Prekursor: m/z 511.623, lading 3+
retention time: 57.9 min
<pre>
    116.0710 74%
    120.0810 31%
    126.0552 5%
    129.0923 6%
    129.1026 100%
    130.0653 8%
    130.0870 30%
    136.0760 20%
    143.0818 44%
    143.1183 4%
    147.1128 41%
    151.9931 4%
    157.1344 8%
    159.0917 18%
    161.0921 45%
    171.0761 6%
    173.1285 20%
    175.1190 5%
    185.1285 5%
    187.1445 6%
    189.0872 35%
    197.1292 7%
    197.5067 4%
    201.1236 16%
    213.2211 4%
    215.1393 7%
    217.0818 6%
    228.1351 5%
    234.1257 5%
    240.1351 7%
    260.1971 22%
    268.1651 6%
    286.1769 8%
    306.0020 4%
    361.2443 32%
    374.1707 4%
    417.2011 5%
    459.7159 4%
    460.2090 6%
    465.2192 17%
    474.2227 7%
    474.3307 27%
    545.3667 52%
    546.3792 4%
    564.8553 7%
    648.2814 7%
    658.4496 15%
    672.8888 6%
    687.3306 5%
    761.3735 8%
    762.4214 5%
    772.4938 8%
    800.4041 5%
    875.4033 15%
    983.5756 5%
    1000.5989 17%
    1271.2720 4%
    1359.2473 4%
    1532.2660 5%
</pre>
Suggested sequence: STSEKDINLAITLK (confidence 99%)
Modifications: none | Chemical formula: C66H117N17O24 | Cleavages seen: 11 of 13 | Source protein: Germination-specific N-acetylmuramoyl-L-alanine amidase, Autolysin (cwlD, Q18CJ4) | Measured neutral mass: 1531.847 Da
Annotated peaks:
<pre>
    116.0710 74% (unknown)
    120.0810 31% (unknown)
    126.0552 5% (unknown)
    129.0923 6% (unknown)
    129.1026 100% (y1-H2O)
    130.0653 8% (unknown)
    130.0870 30% (y1-NH3)
    136.0760 20% (unknown)
    143.0818 44% (unknown)
    143.1183 4% (unknown)
    147.1128 41% (y1)
    151.9931 4% (unknown)
    157.1344 8% (int LA-CO)
    159.0917 18% (unknown)
    161.0921 45% (a2)
    171.0761 6% (b2-H2O)
    173.1285 20% (unknown)
    175.1190 5% (unknown)
    185.1285 5% (int LA)
    187.1445 6% (int IT-CO)
    189.0872 35% (b2)
    197.1292 7% (int IT-H2O)
    197.5067 4% (unknown)
    201.1236 16% (unknown)
    213.2211 4% (unknown)
    215.1393 7% (int IT)
    217.0818 6% (int SE)
    228.1351 5% (int IN)
    234.1257 5% (unknown)
    240.1351 7% (unknown)
    260.1971 22% (y2)
    268.1651 6% (int AIT-H2O)
    286.1769 8% (int AIT)
    306.0020 4% (unknown)
    361.2443 32% (y3)
    374.1707 4% (unknown)
    417.2011 5% (unknown)
    459.7159 4% (unknown)
    460.2090 6% (unknown)
    465.2192 17% (unknown)
    474.2227 7% (unknown)
    474.3307 27% (y4)
    545.3667 52% (y5)
    546.3792 4% (unknown)
    564.8553 7% (y10++)
    648.2814 7% (b6)
    658.4496 15% (y6)
    672.8888 6% (y12++)
    687.3306 5% (unknown)
    761.3735 8% (b7)
    762.4214 5% (unknown)
    772.4938 8% (y7)
    800.4041 5% (unknown)
    875.4033 15% (b8)
    983.5756 5% (y9-NH3)
    1000.5989 17% (y9)
    1271.2720 4% (unknown)
    1359.2473 4% (unknown)
    1532.2660 5% (unknown)
</pre>

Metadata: Biological source: Clostridioides difficile 630. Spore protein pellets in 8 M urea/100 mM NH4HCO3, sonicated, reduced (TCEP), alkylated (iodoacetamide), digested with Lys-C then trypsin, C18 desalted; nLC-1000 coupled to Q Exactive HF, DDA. Experimental condition: strain: 630; material: spores; extract: total spore proteins, urea 8 M. Enzymatic digestion was performed using trypsin. Fragmentation was carried out by HCD, with Q Exactive HF as the instrument.